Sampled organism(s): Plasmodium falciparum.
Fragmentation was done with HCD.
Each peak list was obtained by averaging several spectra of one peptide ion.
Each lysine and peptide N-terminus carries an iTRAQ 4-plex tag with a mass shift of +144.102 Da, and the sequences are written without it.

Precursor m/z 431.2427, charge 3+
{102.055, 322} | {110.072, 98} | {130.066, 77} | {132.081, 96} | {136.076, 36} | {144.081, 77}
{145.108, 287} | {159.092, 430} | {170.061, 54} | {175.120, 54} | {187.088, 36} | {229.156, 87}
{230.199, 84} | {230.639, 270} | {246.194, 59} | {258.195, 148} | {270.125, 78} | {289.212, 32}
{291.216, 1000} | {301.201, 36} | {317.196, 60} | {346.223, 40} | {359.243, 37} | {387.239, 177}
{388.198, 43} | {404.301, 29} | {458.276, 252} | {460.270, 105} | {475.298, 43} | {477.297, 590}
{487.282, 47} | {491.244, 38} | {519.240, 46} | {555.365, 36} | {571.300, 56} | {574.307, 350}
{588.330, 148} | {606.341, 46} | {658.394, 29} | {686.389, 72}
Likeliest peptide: LEADLEWK
Est. probability: 99%
Other contenders: none in contention
Mods: only the fixed ones | Elemental formula: C54[13C]6H94N12[15N]2O17 | Theoretical neutral mass: 1290.7063 Da
Peak identities:
ion	m/z
y1	291.216
y2	477.297
immonium W	159.092
immonium E	102.055
tag ion	145.108
y2-NH3²⁺	230.639
b3	458.276
b2	387.239
b1	258.195
y3-H2O	588.330
y2-NH3	460.270
a1	230.199
b5	686.389
y3	606.341
a2	359.243
a5	658.394